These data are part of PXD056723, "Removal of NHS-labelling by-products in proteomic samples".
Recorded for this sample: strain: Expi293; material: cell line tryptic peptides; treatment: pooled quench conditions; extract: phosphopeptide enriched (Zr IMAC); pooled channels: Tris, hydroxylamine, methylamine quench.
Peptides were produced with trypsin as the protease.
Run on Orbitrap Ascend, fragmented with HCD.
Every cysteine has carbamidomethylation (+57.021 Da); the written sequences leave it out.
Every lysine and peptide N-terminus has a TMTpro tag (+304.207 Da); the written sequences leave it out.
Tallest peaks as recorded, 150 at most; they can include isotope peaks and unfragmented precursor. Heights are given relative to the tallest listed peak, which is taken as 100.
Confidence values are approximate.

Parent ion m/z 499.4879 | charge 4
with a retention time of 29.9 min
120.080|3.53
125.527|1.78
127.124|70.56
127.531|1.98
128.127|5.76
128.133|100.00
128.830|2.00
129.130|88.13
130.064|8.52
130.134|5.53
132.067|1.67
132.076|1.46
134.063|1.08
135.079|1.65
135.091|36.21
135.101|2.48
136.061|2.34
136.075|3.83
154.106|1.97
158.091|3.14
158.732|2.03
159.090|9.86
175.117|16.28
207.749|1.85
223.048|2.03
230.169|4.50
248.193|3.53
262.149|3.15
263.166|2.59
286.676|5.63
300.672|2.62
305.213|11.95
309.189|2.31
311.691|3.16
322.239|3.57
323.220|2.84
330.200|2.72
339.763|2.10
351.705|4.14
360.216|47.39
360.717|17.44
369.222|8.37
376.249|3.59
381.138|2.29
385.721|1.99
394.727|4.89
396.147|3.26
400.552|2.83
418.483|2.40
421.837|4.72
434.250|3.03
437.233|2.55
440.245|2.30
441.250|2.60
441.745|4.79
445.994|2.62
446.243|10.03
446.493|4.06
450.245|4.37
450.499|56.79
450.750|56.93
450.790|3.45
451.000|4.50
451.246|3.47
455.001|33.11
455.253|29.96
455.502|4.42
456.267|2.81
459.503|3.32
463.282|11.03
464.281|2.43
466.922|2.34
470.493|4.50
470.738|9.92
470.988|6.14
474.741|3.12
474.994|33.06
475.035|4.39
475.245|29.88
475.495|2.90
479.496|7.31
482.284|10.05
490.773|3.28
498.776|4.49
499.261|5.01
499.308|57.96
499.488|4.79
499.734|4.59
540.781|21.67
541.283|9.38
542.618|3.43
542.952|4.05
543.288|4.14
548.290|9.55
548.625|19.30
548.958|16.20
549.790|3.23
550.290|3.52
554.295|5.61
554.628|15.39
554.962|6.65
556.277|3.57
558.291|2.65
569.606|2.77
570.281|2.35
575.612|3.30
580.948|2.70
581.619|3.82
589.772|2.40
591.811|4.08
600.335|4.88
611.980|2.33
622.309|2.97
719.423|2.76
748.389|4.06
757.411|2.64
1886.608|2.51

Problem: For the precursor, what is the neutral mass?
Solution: The expression (m/z − 1.00728) × 4 evaluates to 1993.922 Da.

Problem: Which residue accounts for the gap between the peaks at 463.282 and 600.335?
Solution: Spacing 137.053 -> histidine (H), residue mass 137.059.

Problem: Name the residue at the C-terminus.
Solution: Arginine, symbol R.

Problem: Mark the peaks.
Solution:
  175.12 y1 +R
  369.22 y3 +PP
  263.17 y4 2+ +R
  311.69 y5 2+ +P
  719.42 y6 +P
  360.22 y6 2+
  376.25 b1 +A
  463.28 b2 +S
  600.34 b3 +H
  300.67 b3 2+
  158.09 y1-NH3
  351.71 y6-NH3 2+
  394.73 y7-H3PO4 2+
  556.28 y9-H3PO4 2+
  589.77 b7-H3PO4 2+
  474.99 precursor-H3PO4 4+
  499.49 precursor 4+
  159.09 W immonium
  305.21 whole tag
  127.12 reporter
  128.13 reporter
  128.13 reporter
  129.13 reporter
  130.13 reporter
  360.72 y6 2+ isotope
  464.28 b2 isotope
  475.25 precursor-H3PO4 4+ isotope
  475.50 precursor-H3PO4 4+ 2nd isotope

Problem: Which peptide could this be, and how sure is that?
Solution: ASHWS[Phospho]RS[Phospho]PPRPPR
Match confidence: 99%
Lower-ranked matches: none

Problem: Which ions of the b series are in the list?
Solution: b1, b2 and b3.

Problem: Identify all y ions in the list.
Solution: y1, y3, y4, y5 and y6.